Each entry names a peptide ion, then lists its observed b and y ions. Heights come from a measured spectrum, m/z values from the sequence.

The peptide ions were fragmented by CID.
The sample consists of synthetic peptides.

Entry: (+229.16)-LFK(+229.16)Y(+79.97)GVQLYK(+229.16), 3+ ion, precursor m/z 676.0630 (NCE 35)
MZ=270.173 relInt=1 annotation=y(2)++
MZ=343.254 relInt=26 annotation=b(1)+
MZ=376.276 relInt=31 annotation=y(1)+
MZ=390.744 relInt=1 annotation=y(4)++
MZ=424.294 relInt=12 annotation=b(3)++
MZ=490.323 relInt=15 annotation=b(2)+
MZ=539.339 relInt=75 annotation=y(2)+
MZ=545.809 relInt=15 annotation=b(4)++
MZ=574.320 relInt=31 annotation=b(5)++
MZ=623.854 relInt=77 annotation=b(6)++
MZ=652.423 relInt=52 annotation=y(3)+
MZ=687.883 relInt=100 annotation=b(7)++
MZ=744.425 relInt=77 annotation=b(8)++
MZ=768.933 relInt=31 annotation=y(8)++
MZ=780.482 relInt=51 annotation=y(4)+
MZ=825.957 relInt=31 annotation=b(9)++
MZ=842.467 relInt=93 annotation=y(9)++
MZ=847.581 relInt=4 annotation=b(3)+
MZ=879.550 relInt=8 annotation=y(5)+
MZ=936.572 relInt=100 annotation=y(6)+
MZ=1090.610 relInt=2 annotation=b(4)+
MZ=1147.632 relInt=2 annotation=b(5)+
MZ=1179.601 relInt=4 annotation=y(7)+
MZ=1246.700 relInt=5 annotation=b(6)+

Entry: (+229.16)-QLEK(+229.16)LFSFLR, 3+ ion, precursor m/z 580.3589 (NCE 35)
MZ=175.119 relInt=20 annotation=y(1)+
MZ=261.655 relInt=1 annotation=y(4)++
MZ=288.203 relInt=3 annotation=y(2)+
MZ=358.229 relInt=29 annotation=b(1)+
MZ=435.271 relInt=10 annotation=y(3)+
MZ=471.313 relInt=15 annotation=b(2)+
MZ=479.310 relInt=46 annotation=b(4)++
MZ=522.303 relInt=34 annotation=y(4)+
MZ=535.852 relInt=48 annotation=b(5)++
MZ=570.361 relInt=67 annotation=y(7)++
MZ=600.355 relInt=30 annotation=b(3)+
MZ=609.387 relInt=42 annotation=b(6)++
MZ=634.882 relInt=29 annotation=y(8)++
MZ=652.903 relInt=78 annotation=b(7)++
MZ=669.372 relInt=20 annotation=y(5)+
MZ=691.424 relInt=48 annotation=y(9)++
MZ=726.437 relInt=98 annotation=b(8)++
MZ=782.456 relInt=100 annotation=y(6)+
MZ=782.979 relInt=87 annotation=b(9)++
MZ=1268.756 relInt=1 annotation=y(8)+

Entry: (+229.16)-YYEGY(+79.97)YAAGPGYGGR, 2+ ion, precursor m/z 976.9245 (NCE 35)
MZ=289.162 relInt=4 annotation=y(3)+
MZ=393.234 relInt=41 annotation=b(1)+
MZ=452.225 relInt=11 annotation=y(4)+
MZ=509.247 relInt=7 annotation=y(5)+
MZ=556.297 relInt=41 annotation=b(2)+
MZ=606.299 relInt=50 annotation=y(6)+
MZ=663.321 relInt=100 annotation=y(7)+
MZ=685.339 relInt=78 annotation=b(3)+
MZ=699.280 relInt=5 annotation=y(13)++
MZ=734.358 relInt=48 annotation=y(8)+
MZ=742.361 relInt=18 annotation=b(4)+
MZ=780.811 relInt=4 annotation=y(14)++
MZ=805.395 relInt=31 annotation=y(9)+
MZ=968.458 relInt=42 annotation=y(10)+
MZ=985.391 relInt=13 annotation=b(5)+
MZ=1148.454 relInt=29 annotation=b(6)+
MZ=1211.488 relInt=15 annotation=y(11)+
MZ=1219.491 relInt=64 annotation=b(7)+
MZ=1268.510 relInt=83 annotation=y(12)+
MZ=1290.528 relInt=95 annotation=b(8)+
MZ=1347.550 relInt=50 annotation=b(9)+
MZ=1397.552 relInt=5 annotation=y(13)+
MZ=1444.602 relInt=4 annotation=b(10)+
MZ=1501.624 relInt=6 annotation=b(11)+
MZ=1560.615 relInt=39 annotation=y(14)+
MZ=1664.687 relInt=12 annotation=b(12)+
MZ=1721.709 relInt=4 annotation=b(13)+
MZ=1778.730 relInt=9 annotation=b(14)+

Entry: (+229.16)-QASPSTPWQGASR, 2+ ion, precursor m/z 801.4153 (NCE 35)
MZ=262.151 relInt=1 annotation=y(2)+
MZ=358.229 relInt=53 annotation=b(1)+
MZ=390.210 relInt=6 annotation=y(4)+
MZ=429.266 relInt=43 annotation=b(2)+
MZ=516.298 relInt=68 annotation=b(3)+
MZ=518.268 relInt=5 annotation=y(5)+
MZ=700.383 relInt=16 annotation=b(5)+
MZ=704.347 relInt=3 annotation=y(6)+
MZ=801.400 relInt=1 annotation=y(7)+
MZ=902.448 relInt=8 annotation=y(8)+
MZ=989.480 relInt=7 annotation=y(9)+
MZ=1086.533 relInt=100 annotation=y(10)+
MZ=1173.565 relInt=48 annotation=y(11)+
MZ=1212.621 relInt=11 annotation=b(9)+
MZ=1244.602 relInt=54 annotation=y(12)+
MZ=1269.642 relInt=3 annotation=b(10)+
MZ=1340.680 relInt=4 annotation=b(11)+
MZ=1427.712 relInt=8 annotation=b(12)+

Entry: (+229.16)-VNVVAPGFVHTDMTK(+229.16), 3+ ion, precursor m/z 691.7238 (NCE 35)
MZ=239.165 relInt=4 annotation=y(2)++
MZ=329.239 relInt=8 annotation=b(1)+
MZ=376.276 relInt=37 annotation=y(1)+
MZ=443.282 relInt=8 annotation=b(2)+
MZ=477.323 relInt=38 annotation=y(2)+
MZ=481.252 relInt=42 annotation=y(6)++
MZ=530.787 relInt=10 annotation=y(7)++
MZ=542.350 relInt=17 annotation=b(3)+
MZ=604.321 relInt=6 annotation=y(8)++
MZ=608.364 relInt=52 annotation=y(3)+
MZ=625.366 relInt=33 annotation=b(10)++
MZ=632.831 relInt=8 annotation=y(9)++
MZ=641.418 relInt=35 annotation=b(4)+
MZ=675.890 relInt=71 annotation=b(11)++
MZ=681.358 relInt=48 annotation=y(10)++
MZ=712.456 relInt=92 annotation=b(5)+
MZ=716.876 relInt=8 annotation=y(11)++
MZ=723.391 relInt=71 annotation=y(4)+
MZ=733.404 relInt=69 annotation=b(12)++
MZ=766.411 relInt=4 annotation=y(12)++
MZ=798.924 relInt=13 annotation=b(13)++
MZ=809.508 relInt=4 annotation=b(6)+
MZ=815.945 relInt=2 annotation=y(13)++
MZ=824.439 relInt=100 annotation=y(5)+
MZ=849.448 relInt=25 annotation=b(14)++
MZ=866.530 relInt=21 annotation=b(7)+
MZ=872.966 relInt=13 annotation=y(14)++
MZ=961.497 relInt=46 annotation=y(6)+
MZ=1013.598 relInt=38 annotation=b(8)+
MZ=1060.566 relInt=6 annotation=y(7)+
MZ=1112.667 relInt=90 annotation=b(9)+
MZ=1207.634 relInt=2 annotation=y(8)+
MZ=1361.708 relInt=4 annotation=y(10)+